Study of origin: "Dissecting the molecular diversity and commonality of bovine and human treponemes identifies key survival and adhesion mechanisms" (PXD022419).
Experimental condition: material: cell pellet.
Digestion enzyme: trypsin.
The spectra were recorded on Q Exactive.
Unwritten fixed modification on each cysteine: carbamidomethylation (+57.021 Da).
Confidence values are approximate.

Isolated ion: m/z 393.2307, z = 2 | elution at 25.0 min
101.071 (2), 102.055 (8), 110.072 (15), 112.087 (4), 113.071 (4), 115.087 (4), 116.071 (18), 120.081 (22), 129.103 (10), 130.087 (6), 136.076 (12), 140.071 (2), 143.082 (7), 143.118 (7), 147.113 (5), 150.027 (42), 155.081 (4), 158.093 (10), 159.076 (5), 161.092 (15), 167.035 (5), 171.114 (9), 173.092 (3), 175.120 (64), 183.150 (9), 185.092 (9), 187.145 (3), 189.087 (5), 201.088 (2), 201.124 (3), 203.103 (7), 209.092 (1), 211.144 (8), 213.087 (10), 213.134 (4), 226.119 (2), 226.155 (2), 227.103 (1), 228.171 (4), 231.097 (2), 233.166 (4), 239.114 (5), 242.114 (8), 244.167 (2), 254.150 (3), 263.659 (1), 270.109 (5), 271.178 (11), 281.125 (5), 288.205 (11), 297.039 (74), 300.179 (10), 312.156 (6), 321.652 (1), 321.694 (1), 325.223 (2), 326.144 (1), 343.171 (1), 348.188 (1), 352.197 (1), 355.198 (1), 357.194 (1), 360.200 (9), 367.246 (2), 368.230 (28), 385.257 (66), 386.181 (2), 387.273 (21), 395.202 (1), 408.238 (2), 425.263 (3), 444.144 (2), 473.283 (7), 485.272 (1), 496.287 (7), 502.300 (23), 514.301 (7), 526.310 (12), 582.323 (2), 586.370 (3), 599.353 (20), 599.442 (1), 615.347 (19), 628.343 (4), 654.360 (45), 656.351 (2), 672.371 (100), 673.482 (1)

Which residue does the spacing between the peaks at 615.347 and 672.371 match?
Measured gap 57.024 versus residue mass 57.021: a match to glycine (G).

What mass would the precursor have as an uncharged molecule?
With 1.00728 as the proton mass, (m/z − 1.00728) × 2 = 784.447 Da.

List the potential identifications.
1) IGTEPLR	0.99

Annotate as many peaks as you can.
102.055,immonium E
112.087,immonium R-NH3
143.118,a(2)
158.093,y(1)-NH3
159.076,int. GT
171.114,b(2)
175.120,y(1)
183.150,int. PL-CO
203.103,int. TE-CO
209.092,int. EP-H2O
211.144,int. PL
213.087,int. TE-H2O
227.103,int. EP
231.097,int. TE
244.167,a(3)
254.150,b(3)-H2O
271.178,y(2)-NH3
288.205,y(2)
367.246,y(3)-H2O
368.230,y(3)-NH3
385.257,y(3)
496.287,y(4)-H2O
514.301,y(4)
615.347,y(5)
654.360,y(6)-H2O
672.371,y(6)

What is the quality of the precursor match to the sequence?
Calc. m/z 393.2294, error +3.2 ppm.

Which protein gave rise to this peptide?
OmpA-like domain-containing protein (HMPREF9195_02018, A0AA87NKH6, Treponema medium), residues 228 to 234.

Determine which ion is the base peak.
m/z 672.371, ion y(6), the last 6 residues (GTEPLR), charge 1+.